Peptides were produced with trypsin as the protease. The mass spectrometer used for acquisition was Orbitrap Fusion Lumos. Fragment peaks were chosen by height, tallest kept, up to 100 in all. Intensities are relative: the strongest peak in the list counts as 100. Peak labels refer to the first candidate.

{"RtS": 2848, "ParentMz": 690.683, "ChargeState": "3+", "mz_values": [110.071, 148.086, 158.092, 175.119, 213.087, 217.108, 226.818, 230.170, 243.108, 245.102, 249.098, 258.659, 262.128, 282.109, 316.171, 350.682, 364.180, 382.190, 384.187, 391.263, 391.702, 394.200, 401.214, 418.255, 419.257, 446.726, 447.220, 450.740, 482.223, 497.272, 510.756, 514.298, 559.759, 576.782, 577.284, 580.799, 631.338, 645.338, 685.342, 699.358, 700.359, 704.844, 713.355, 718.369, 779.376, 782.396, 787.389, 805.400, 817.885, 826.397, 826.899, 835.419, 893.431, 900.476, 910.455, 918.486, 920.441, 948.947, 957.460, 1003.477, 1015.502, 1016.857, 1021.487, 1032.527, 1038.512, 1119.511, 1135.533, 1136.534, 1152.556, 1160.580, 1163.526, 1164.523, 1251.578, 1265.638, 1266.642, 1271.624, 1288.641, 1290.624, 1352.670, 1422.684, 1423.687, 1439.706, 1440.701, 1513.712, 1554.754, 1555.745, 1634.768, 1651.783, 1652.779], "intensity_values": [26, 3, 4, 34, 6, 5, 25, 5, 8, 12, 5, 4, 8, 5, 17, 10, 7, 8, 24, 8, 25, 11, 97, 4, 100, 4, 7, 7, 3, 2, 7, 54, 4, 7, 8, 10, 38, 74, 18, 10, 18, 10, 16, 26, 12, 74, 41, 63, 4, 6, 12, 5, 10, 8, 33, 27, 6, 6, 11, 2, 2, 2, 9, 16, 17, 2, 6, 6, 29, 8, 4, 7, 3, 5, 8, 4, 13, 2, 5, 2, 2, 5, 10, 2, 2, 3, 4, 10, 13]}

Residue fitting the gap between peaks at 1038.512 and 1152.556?
That is a gap of 114.044, so it matches asparagine (N) (residue mass 114.043).

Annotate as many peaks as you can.
mz,ion
419.257,b1
401.214,y3
645.338,y5
782.396,y6
805.400,b5
514.298,y4
787.389,b5-H2O
631.338,b3
175.119,y1
910.455,y7
1152.556,y9
918.486,b6
110.071,imm. H
718.369,b4
391.702,y6²⁺
384.187,y3-NH3
700.359,b4-H2O
1038.512,y8
713.355,b10²⁺
1032.527,b7
1288.641,b9
1652.779,y14+i
826.899,b12-NH3²⁺
704.844,b10-NH3²⁺
893.431,y7-NH3
1651.783,y14
1021.487,y8-NH3
1160.580,b8
900.476,b6-H2O
243.108,internal-NQ
577.284,y9²⁺+i
382.190,internal-HML
391.263,a1
576.782,y9²⁺
447.220,y7-NH3²⁺
510.756,y8-H2O²⁺
1136.534,y9-NH3+i
826.397,y14²⁺
213.087,internal-PD
1135.533,y9-NH3
1352.670,y11
835.419,b12²⁺
1439.706,y12
1265.638,y10
1271.624,b9-NH3
446.726,y7-H2O²⁺
158.092,y1-NH3
1634.768,y14-NH3
817.885,y14-NH3²⁺
1423.687,y12-NH3+i
497.272,y4-NH3
1422.684,y12-NH3
1015.502,b7-NH3

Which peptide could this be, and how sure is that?
(+304.21)-NPDSSLNQQHMLPER
P(correct): 99%